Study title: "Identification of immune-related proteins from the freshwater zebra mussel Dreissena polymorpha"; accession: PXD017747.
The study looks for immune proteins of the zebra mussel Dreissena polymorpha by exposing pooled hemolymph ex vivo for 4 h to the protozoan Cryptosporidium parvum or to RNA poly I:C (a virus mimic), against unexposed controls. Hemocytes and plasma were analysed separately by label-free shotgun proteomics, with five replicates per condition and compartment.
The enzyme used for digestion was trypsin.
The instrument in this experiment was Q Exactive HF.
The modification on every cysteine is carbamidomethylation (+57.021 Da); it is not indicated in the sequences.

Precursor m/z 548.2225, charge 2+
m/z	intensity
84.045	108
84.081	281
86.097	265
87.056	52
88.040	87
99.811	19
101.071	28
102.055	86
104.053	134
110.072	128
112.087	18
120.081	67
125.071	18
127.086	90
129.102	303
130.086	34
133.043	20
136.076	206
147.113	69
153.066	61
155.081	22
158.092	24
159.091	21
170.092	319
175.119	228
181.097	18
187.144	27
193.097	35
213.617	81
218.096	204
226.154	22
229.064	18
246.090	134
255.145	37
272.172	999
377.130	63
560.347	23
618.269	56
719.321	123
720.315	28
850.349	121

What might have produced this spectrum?
#1 NMMTACDPR [99%]

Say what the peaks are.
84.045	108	n/a
84.081	281	n/a
86.097	265	n/a
87.056	52	a1
88.040	87	imm. D
99.811	19	n/a
101.071	28	n/a
102.055	86	n/a
104.053	134	imm. M
110.072	128	n/a
112.087	18	imm. R-NH3
120.081	67	n/a
125.071	18	n/a
127.086	90	n/a
129.102	303	n/a
130.086	34	n/a
133.043	20	imm. C(cam)
136.076	206	n/a
147.113	69	n/a
153.066	61	n/a
155.081	22	n/a
158.092	24	y1-NH3
159.091	21	n/a
170.092	319	n/a
175.119	228	y1
181.097	18	n/a
187.144	27	n/a
193.097	35	n/a
213.617	81	n/a
218.096	204	a2
226.154	22	n/a
229.064	18	b2-NH3
246.090	134	b2
255.145	37	y2-NH3
272.172	999	y2
377.130	63	b3
560.347	23	n/a
618.269	56	y5
719.321	123	y6
720.315	28	n/a
850.349	121	y7

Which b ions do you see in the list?
b2 and b3.

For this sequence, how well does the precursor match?
Using the theoretical m/z of 548.2226, one obtains an error of -0.2 ppm.

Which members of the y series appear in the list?
y1, y2, y5, y6 and y7.